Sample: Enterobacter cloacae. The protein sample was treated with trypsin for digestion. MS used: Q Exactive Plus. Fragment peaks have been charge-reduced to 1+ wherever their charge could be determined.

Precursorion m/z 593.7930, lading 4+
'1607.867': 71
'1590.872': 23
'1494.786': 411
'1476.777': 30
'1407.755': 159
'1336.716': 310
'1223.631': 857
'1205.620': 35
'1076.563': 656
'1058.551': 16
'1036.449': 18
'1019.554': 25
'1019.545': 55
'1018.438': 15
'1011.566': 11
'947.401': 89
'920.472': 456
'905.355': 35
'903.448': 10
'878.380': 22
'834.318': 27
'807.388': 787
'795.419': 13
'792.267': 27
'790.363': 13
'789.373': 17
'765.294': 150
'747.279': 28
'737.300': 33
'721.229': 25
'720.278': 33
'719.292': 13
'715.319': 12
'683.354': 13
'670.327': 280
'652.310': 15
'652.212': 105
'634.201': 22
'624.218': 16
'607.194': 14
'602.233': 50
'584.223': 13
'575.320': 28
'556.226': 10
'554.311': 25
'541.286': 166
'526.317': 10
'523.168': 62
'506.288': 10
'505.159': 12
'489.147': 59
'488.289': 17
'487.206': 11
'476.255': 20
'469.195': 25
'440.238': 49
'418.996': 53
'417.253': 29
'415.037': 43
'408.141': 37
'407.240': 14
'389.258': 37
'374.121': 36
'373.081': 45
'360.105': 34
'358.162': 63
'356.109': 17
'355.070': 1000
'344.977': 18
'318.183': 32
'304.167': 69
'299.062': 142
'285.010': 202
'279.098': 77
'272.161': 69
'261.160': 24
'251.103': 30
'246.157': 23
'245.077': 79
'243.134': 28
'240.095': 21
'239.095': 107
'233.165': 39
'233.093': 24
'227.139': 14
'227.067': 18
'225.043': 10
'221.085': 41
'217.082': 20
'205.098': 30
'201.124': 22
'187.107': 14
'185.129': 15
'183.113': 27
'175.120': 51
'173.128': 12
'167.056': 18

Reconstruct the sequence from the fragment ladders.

The uncharged mass of the precursor at m/z 593.7930 (4+) is 2371.143 Da.

With water plus a proton (19.018) as the starting point, the y ladder from the C-terminus reads:
y1 175.120: +156.102 = R
y2 246.157: +71.037 = A
y4 440.238: +194.081 = a gap that may be G + H (this step gives no order)
y5 541.286: +101.048 = T
y6 670.327: +129.041 = E
y7 807.388: +137.061 = H
y8 920.472: +113.084 = L/I
y9 1019.545: +99.073 = V
y10 1076.563: +57.018 = G
y11 1223.631: +147.068 = F
y12 1336.716: +113.085 = L/I
y13 1407.755: +71.039 = A
y14 1494.786: +87.031 = S
y15 1607.867: +113.081 = L/I
MH+ exceeds the last y ion by 764.28, corresponding to residues left unassigned

Take a proton (1.007) as the start and read the b series from the N-terminus:
b2 279.098: +278.091 = a gap that may be D + Y, or F + M, or M + M(+15.99) (this step gives no order)
b3 408.141: +129.043 = E
b4 523.168: +115.027 = D
b5 652.212: +129.044 = E
b6 765.294: +113.082 = L/I
b7 878.380: +113.086 = L/I
b9 1036.449: +158.069 = a gap that may be A + S, or G + T (this step gives no order)

Result: (278.091 Da)EDELLSALFGVLHET(194.081 Da)AR, incomplete where a mass is shown. Read L as L or I.

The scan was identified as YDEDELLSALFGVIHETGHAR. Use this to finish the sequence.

278.091 = YD (calculated 278.090)
194.081 = GH (calculated 194.080)
Its calculated mass is 2371.144 Da, and the precursor gives 2371.143.

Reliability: confident, 99%
Identified fragments: 175.120 y1 | 246.157 y2 | 440.238 y4 | 541.286 y5 | 670.327 y6 | 807.388 y7 | 920.472 y8 | 1019.545 y9 | 1076.563 y10 | 1223.631 y11 | 1336.716 y12 | 1407.755 y13 | 1494.786 y14 | 1607.867 y15 | 279.098 b2 | 408.141 b3 | 523.168 b4 | 652.212 b5 | 765.294 b6 | 878.380 b7 | 1036.449 b9 | 789.373 y7-H2O | 790.363 y7-NH3 | 903.448 y8-NH3 | 1058.551 y10-H2O | 1205.620 y11-H2O | 1476.777 y14-H2O | 505.159 b4-H2O | 634.201 b5-H2O | 747.279 b6-H2O | 947.401 b8-H2O | 1018.438 b9-H2O | 251.103 a2 | 624.218 a5 | 737.300 a6 | 173.128 int. LS-CO | 183.113 int. LS-H2O | 185.129 int. AL | 201.124 int. LS | 205.098 int. FG | 217.082 int. DE-CO | 227.067 int. DE-H2O | 233.165 int. LF-CO | 243.134 int. EL | 245.077 int. DE | 261.160 int. LF | 272.161 int. LSA | 304.167 int. FGV | 318.183 int. LFG | 356.109 int. EDE-H2O | 358.162 int. DEL | 360.105 int. DED | 374.121 int. EDE | 407.240 int. GVIH | 417.253 int. LFGV | 487.206 int. EDEL | 489.147 int. DEDE